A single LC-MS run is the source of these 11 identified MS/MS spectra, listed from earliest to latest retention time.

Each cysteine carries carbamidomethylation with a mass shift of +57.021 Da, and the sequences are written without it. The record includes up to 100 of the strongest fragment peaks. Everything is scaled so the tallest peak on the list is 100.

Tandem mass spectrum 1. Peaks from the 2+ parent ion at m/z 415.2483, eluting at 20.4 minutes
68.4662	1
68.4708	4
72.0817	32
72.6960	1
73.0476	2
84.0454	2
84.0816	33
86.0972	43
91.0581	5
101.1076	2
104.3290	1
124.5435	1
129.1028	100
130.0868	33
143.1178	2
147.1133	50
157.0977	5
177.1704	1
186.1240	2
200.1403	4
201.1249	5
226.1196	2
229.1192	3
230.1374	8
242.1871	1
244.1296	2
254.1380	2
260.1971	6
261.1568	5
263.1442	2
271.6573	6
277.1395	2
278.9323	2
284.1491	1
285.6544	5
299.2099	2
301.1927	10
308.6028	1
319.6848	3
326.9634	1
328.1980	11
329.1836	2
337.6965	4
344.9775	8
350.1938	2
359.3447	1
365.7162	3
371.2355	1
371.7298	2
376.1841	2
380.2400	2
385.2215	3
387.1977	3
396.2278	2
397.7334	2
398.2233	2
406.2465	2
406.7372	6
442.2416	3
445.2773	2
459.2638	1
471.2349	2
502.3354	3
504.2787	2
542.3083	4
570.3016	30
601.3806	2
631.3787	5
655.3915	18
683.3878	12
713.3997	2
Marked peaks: 147.1133: y1, 260.1971: y2, 445.2773: y4, 601.3806: y5, 301.1927: y5²⁺, 365.7162: y6²⁺, 229.1192: b2, 385.2215: b3, 442.2416: b4, 570.3016: b5, 285.6544: b5²⁺, 683.3878: b6, 129.1028: y1-H2O, 130.0868: y1-NH3, 242.1871: y2-H2O, 371.2355: y3-NH3, 713.3997: y6-NH3, 277.1395: b5-NH3²⁺, 201.1249: a2, 542.3083: a5, 655.3915: a6, 406.2465: precursor-H2O²⁺, 406.7372: precursor-NH3²⁺, 471.2349: internal ERGQ, 72.0817: immonium V, 84.0454: immonium E-H2O, 84.0816: immonium K-NH3, 86.0972: immonium L/I, 101.1076: immonium K
Assignment: VERGQIK
Match probability: 0.99
Modifications: none | Elemental formula: C35H64N12O11 | Theoretical neutral mass: 828.4818 Da | Intensity explained: 78% | Measured neutral mass: 828.482 Da

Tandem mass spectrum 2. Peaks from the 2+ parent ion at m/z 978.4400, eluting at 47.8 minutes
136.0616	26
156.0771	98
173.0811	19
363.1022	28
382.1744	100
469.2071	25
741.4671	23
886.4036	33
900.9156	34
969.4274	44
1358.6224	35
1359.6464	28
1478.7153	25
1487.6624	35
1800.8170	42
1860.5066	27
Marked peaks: 156.0771: y1, 382.1744: y3, 469.2071: y4, 1358.6224: b12, 1487.6624: b13, 1800.8170: b16, 900.9156: b16²⁺, 969.4274: precursor-H2O²⁺
Assignment: NAINKRTDQSDDESPEH
Match probability: 0.90
Modifications: none | Elemental formula: C77H122N26O34 | Theoretical neutral mass: 1954.8617 Da | Intensity explained: 66% | Measured neutral mass: 1954.865 Da

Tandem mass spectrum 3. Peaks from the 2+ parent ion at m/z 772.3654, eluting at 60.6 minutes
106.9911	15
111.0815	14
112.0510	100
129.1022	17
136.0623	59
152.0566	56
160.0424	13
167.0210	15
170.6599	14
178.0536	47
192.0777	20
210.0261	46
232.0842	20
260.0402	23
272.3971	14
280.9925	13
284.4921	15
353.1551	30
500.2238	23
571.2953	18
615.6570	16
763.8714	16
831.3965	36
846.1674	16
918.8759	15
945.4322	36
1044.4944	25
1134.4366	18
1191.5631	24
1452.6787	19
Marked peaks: 831.3965: y8, 945.4322: y9, 1044.4944: y10, 1191.5631: y11, 353.1551: b3, 500.2238: b4
Assignment: NTHFVNPTGAENSR
Match probability: 0.90
Modifications: none | Elemental formula: C64H98N22O23 | Theoretical neutral mass: 1542.7175 Da | Intensity explained: 22% | Measured neutral mass: 1542.716 Da

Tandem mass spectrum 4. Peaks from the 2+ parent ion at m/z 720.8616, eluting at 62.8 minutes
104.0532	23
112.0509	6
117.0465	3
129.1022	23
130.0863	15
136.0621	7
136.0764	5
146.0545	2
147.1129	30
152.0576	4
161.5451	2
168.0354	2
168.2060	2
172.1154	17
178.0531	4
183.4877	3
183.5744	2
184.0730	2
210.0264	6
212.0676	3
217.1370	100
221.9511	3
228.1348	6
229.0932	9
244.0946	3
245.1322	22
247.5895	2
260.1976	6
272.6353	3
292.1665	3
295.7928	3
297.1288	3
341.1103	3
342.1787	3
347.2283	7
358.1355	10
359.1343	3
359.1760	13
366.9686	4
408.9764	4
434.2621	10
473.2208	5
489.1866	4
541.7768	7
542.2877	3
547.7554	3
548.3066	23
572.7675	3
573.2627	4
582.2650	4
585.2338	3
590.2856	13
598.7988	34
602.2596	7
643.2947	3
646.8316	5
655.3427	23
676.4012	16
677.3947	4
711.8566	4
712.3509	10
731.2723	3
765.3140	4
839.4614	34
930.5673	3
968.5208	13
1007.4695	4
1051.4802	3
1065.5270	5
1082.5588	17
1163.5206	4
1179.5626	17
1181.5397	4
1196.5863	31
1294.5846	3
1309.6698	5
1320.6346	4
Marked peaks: 147.1129: y1, 260.1976: y2, 347.2283: y3, 434.2621: y4, 548.3066: y5, 676.4012: y6, 839.4614: y7, 968.5208: y8, 1082.5588: y9, 541.7768: y9²⁺, 1196.5863: y10, 598.7988: y10²⁺, 1309.6698: y11, 655.3427: y11²⁺, 245.1322: b2, 359.1760: b3, 473.2208: b4, 602.2596: b5, 765.3140: b6, 1007.4695: b8, 547.7554: b9²⁺, 1181.5397: b10, 1294.5846: b11, 129.1022: y1-H2O, 130.0863: y1-NH3, 1065.5270: y9-NH3, 1179.5626: y10-NH3, 590.2856: y10-NH3²⁺, 646.8316: y11-NH3²⁺, 585.2338: b5-NH3, 1163.5206: b10-H2O, 582.2650: b10-H2O²⁺, 217.1370: a2, 711.8566: precursor-H2O²⁺, 712.3509: precursor-NH3²⁺, 228.1348: internal LN, 229.0932: internal NN, 244.0946: internal NE, 292.1665: internal YK, 342.1787: internal LNN, 358.1355: internal NNE, 104.0532: immonium M, 136.0764: immonium Y
Assignment: MLNNEYKNSSLK
Match probability: 0.99
Modifications: none | Elemental formula: C61H101N17O21S | Theoretical neutral mass: 1439.7079 Da | Intensity explained: 82% | Measured neutral mass: 1439.709 Da

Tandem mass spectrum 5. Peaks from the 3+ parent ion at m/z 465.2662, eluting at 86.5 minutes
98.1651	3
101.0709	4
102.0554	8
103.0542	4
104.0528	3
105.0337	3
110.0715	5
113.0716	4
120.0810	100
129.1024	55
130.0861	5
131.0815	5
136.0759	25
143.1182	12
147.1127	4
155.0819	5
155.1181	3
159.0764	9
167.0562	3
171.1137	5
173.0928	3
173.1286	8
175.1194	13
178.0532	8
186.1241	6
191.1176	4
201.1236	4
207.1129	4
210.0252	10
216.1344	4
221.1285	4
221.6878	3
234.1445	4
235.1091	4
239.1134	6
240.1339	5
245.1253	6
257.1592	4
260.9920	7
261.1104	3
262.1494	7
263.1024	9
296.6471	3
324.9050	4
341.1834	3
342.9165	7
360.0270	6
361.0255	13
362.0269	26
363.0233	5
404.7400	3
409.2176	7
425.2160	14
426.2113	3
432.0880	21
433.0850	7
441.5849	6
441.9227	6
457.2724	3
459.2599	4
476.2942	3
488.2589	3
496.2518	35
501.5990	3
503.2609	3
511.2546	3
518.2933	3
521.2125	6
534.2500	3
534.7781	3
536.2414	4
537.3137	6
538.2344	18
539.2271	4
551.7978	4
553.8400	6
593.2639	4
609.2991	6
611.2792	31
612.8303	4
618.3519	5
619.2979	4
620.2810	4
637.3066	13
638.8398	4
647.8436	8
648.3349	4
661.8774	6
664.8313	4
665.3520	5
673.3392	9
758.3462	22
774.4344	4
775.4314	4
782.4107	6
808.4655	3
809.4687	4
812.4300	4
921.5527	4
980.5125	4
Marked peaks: 175.1194: y1, 409.2176: y3, 537.3137: y4, 808.4655: y7, 404.7400: y7²⁺, 921.5527: y8, 553.8400: y10²⁺, 618.3519: y11²⁺, 661.8774: y12²⁺, 441.5849: y12³⁺, 159.0764: b2, 673.3392: b7, 131.0815: a2, 459.2599: precursor-H2O³⁺, 102.0554: immonium E, 136.0759: immonium Y, 441.9227: y12³⁺ iso1
Assignment: ASEGKISAIKYAR
Match probability: 0.90
Modifications: none | Elemental formula: C61H104N18O19 | Theoretical neutral mass: 1392.7725 Da | Intensity explained: 15% | Measured neutral mass: 1392.777 Da
Apparently also in the isolation window: THNQGVFDAYSR [z=3] - 239.1134: b2, 262.1494: y2, 425.2160: y3, 496.2518: y4, 538.2344: b5, 611.2792: y5, 637.3066: b6, 758.3462: y6

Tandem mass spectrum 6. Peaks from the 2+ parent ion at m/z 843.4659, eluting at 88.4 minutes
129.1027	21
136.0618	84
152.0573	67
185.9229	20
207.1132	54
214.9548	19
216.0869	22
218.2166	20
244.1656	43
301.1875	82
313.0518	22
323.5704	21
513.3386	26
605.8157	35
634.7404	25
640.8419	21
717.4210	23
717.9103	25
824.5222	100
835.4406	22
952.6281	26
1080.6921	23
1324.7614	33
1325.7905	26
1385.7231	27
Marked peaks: 244.1656: y2, 301.1875: y3, 513.3386: y5, 824.5222: y8, 952.6281: y9, 1080.6921: y10, 1385.7231: b13, 129.1027: y1-H2O, 717.9103: y14-NH3²⁺, 207.1132: a2
Assignment: SFQGGEQKPLTLVGPK
Match probability: 0.90
Modifications: none | Elemental formula: C76H124N20O23 | Theoretical neutral mass: 1684.9148 Da | Intensity explained: 48% | Measured neutral mass: 1684.917 Da

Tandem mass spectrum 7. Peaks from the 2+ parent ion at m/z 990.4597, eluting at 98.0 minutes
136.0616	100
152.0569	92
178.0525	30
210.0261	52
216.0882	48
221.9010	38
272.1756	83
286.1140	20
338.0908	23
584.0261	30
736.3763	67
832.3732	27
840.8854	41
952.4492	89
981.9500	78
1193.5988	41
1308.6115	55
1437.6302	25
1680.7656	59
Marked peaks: 736.3763: y6, 952.4492: y8, 1193.5988: y10, 1308.6115: y11, 1680.7656: y14, 840.8854: y14²⁺, 832.3732: y14-NH3²⁺, 272.1756: a2, 981.9500: precursor-NH3²⁺
Assignment: WIENEDQITDKMNTSR
Match probability: 0.90
Modifications: none | Elemental formula: C82H130N24O31S | Theoretical neutral mass: 1978.9055 Da | Intensity explained: 54% | Measured neutral mass: 1978.905 Da

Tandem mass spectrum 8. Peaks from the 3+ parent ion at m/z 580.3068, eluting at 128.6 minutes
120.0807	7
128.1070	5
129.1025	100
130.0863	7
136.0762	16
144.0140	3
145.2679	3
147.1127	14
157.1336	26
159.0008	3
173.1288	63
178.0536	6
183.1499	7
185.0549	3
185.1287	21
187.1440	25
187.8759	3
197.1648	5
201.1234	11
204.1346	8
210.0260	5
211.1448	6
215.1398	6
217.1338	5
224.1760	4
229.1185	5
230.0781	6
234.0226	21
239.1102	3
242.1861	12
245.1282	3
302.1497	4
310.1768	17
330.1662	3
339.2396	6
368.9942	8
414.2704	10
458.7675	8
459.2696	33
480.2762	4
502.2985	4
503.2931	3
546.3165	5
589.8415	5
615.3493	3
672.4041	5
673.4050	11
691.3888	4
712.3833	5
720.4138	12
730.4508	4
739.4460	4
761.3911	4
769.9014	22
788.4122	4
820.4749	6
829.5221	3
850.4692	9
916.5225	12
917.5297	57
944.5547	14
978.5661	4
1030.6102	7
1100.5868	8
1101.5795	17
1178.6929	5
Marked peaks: 147.1127: y1, 310.1768: y2, 850.4692: y7, 978.5661: y8, 1178.6929: y10, 589.8415: y10²⁺, 712.3833: y12²⁺, 769.9014: y13²⁺, 201.1234: b2, 129.1025: y1-H2O, 130.0863: y1-NH3, 761.3911: y13-NH3²⁺, 173.1288: a2, 136.0762: immonium Y
Assignment: SLDNMSLKNAELLYK
Match probability: 0.99
Modifications: none | Elemental formula: C76H127N19O25S | Theoretical neutral mass: 1737.8971 Da | Intensity explained: 38% | Measured neutral mass: 1737.899 Da

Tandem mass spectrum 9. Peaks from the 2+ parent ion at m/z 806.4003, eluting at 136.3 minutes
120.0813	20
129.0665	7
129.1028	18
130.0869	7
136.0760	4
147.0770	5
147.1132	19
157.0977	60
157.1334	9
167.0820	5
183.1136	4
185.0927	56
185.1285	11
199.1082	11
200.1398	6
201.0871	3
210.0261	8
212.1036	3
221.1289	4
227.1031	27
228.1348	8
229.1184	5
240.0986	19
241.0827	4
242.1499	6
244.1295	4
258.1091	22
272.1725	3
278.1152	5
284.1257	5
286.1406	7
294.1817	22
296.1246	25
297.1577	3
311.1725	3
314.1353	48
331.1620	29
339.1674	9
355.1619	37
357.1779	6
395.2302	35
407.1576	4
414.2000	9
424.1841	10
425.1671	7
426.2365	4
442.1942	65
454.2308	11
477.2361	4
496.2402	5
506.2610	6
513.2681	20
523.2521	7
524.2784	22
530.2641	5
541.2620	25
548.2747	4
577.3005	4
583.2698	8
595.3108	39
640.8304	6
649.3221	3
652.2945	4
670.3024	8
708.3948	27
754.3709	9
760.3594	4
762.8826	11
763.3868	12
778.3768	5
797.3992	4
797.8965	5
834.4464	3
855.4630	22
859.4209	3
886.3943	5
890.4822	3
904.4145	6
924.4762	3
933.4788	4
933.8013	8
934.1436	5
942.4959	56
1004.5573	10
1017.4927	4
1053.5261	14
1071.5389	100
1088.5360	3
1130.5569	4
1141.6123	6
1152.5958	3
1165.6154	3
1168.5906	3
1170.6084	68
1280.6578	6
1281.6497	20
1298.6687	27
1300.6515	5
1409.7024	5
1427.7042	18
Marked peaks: 147.1132: y1, 294.1817: y2, 395.2302: y3, 524.2784: y4, 595.3108: y5, 708.3948: y6, 855.4630: y7, 942.4959: y8, 1071.5389: y9, 1170.6084: y10, 1298.6687: y11, 1427.7042: y12, 762.8826: y13²⁺, 185.0927: b2, 314.1353: b3, 442.1942: b4, 541.2620: b5, 670.3024: b6, 904.4145: b8, 1017.4927: b9, 1088.5360: b10, 129.1028: y1-H2O, 130.0869: y1-NH3, 506.2610: y4-H2O, 577.3005: y5-H2O, 1053.5261: y9-H2O, 1152.5958: y10-H2O, 1280.6578: y11-H2O, 1281.6497: y11-NH3, 640.8304: y11-H2O²⁺, 1409.7024: y12-H2O, 754.3709: y13-NH3²⁺, 167.0820: b2-H2O, 296.1246: b3-H2O, 424.1841: b4-H2O, 425.1671: b4-NH3, 523.2521: b5-H2O, 652.2945: b6-H2O, 886.3943: b8-H2O, 157.0977: a2, 286.1406: a3, 414.2000: a4, 513.2681: a5, 797.3992: precursor-H2O²⁺, 157.1334: internal LA-CO, 185.1285: internal LA, 199.1082: internal PE-CO, 200.1398: internal QV-CO, 201.0871: internal AE, 227.1031: internal PE, 228.1348: internal QV, 229.1184: internal VE, 240.0986: internal EQ-H2O, 258.1091: internal EQ, 339.1674: internal EQV-H2O, 355.1619: internal PEQ, 357.1779: internal EQV, 454.2308: internal PEQV, 477.2361: internal ESFL, 583.2698: internal PEQVE, 120.0813: immonium F, 763.3868: y13²⁺ iso1, 797.8965: precursor-H2O²⁺ iso1
Assignment: SPEQVESFLAETFK
Match probability: 0.99
Modifications: none | Elemental formula: C73H110N16O25 | Theoretical neutral mass: 1610.7828 Da | Intensity explained: 86% | Measured neutral mass: 1610.786 Da

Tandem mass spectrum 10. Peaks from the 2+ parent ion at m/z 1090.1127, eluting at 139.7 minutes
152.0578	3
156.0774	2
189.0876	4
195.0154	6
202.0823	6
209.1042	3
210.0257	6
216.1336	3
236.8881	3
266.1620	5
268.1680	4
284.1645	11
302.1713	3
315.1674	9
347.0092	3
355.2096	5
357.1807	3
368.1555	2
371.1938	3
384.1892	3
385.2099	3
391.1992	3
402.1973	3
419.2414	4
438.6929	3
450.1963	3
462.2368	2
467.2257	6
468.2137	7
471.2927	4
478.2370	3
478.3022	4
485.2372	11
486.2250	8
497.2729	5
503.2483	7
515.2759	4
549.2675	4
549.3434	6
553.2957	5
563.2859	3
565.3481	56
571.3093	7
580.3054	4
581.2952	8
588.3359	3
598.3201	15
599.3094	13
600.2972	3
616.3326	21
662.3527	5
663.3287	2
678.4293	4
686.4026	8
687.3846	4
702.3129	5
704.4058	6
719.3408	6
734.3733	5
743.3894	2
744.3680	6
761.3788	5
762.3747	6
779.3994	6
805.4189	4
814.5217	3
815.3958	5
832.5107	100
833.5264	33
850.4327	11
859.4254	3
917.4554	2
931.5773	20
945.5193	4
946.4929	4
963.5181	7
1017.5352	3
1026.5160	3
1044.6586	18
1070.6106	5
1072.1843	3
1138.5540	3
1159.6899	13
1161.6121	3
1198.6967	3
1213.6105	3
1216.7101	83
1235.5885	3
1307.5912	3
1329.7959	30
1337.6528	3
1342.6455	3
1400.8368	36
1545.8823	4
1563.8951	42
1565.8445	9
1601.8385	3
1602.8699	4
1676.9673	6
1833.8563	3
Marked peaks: 355.2096: y3, 565.3481: y5, 678.4293: y6, 832.5107: y8, 931.5773: y9, 1044.6586: y10, 1159.6899: y11, 1216.7101: y12, 1329.7959: y13, 1400.8368: y14, 1563.8951: y15, 1676.9673: y16, 189.0876: b2, 302.1713: b3, 503.2483: b5, 616.3326: b6, 779.3994: b7, 850.4327: b8, 963.5181: b9, 266.1620: y2-H2O, 1198.6967: y12-H2O, 1545.8823: y15-H2O, 284.1645: b3-H2O, 371.1938: b4-H2O, 485.2372: b5-H2O, 486.2250: b5-NH3, 598.3201: b6-H2O, 599.3094: b6-NH3, 761.3788: b7-H2O, 762.3747: b7-NH3, 946.4929: b9-NH3, 588.3359: a6, 202.0823: internal SN, 209.1042: internal AH, 268.1680: internal PGL, 315.1674: internal ISN, 357.1807: internal AIGD, 385.2099: internal GDIV, 391.1992: internal NIY, 402.1973: internal SISN, 419.2414: internal PLAH, 462.2368: internal NIYA, 478.3022: internal PGLPL, 549.3434: internal PGLPLA
Assignment: TSISNIYAIGDIVPGLPLAHK
Match probability: 0.99
Modifications: none | Elemental formula: C100H163N25O29 | Theoretical neutral mass: 2178.2049 Da | Intensity explained: 71% | Measured neutral mass: 2178.211 Da

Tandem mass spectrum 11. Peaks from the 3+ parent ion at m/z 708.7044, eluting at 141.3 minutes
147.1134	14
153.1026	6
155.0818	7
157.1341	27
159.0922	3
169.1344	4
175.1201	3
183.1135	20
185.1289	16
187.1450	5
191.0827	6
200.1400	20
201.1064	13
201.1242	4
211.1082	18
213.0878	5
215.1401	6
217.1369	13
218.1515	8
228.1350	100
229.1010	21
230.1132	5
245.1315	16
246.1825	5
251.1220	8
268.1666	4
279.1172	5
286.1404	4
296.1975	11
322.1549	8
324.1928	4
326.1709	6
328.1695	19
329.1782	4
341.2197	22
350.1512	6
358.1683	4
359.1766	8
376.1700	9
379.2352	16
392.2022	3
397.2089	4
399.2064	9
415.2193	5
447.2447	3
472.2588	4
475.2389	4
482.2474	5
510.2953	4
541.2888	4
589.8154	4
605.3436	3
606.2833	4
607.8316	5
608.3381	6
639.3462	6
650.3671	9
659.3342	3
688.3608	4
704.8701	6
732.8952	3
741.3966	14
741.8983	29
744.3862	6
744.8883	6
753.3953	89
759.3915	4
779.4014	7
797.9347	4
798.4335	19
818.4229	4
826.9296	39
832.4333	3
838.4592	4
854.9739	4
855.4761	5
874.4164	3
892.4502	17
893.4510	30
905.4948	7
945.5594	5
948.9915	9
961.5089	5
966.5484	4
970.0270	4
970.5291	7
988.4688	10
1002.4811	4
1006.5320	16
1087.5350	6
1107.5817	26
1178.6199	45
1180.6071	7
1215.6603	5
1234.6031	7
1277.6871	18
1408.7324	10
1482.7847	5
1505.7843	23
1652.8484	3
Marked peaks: 147.1134: y1, 218.1515: y2, 650.3671: y5, 779.4014: y6, 893.4510: y7, 1006.5320: y8, 1107.5817: y9, 1178.6199: y10, 589.8154: y10²⁺, 1277.6871: y11, 639.3462: y11²⁺, 1408.7324: y12, 704.8701: y12²⁺, 1505.7843: y13, 753.3953: y13²⁺, 1652.8484: y14, 826.9296: y14²⁺, 892.4502: y15²⁺, 948.9915: y16²⁺, 228.1350: b2, 341.2197: b3, 472.2588: b4, 201.1242: y2-NH3, 744.3862: y13-H2O²⁺, 744.8883: y13-NH3²⁺, 818.4229: y14-NH3²⁺, 211.1082: b2-NH3, 324.1928: b3-NH3, 200.1400: a2, 187.1450: internal TI-CO, 201.1064: internal PM-CO, 215.1401: internal TI, 217.1369: internal IM-CO, 229.1010: internal PM, 245.1315: internal IM, 251.1220: internal MF-CO, 279.1172: internal MF, 328.1695: internal PMV, 359.1766: internal NIM, 376.1700: internal MFP, 392.2022: internal IMF, 399.2064: internal PMVA, 475.2389: internal FPMV
Assignment: LNIMFPMVATINEFREAK
Match probability: 0.99
Modifications: none | Elemental formula: C96H154N24O26S2 | Theoretical neutral mass: 2123.0908 Da | Intensity explained: 65% | Measured neutral mass: 2123.091 Da

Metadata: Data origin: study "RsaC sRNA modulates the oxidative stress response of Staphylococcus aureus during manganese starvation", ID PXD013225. The sample was taken from Staphylococcus aureus. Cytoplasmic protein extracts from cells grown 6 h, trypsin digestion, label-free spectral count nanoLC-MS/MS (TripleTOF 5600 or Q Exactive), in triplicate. Sample conditions: material: cytoplasmic proteins; method: label-free nanoLC-MS/MS. Protease: trypsin.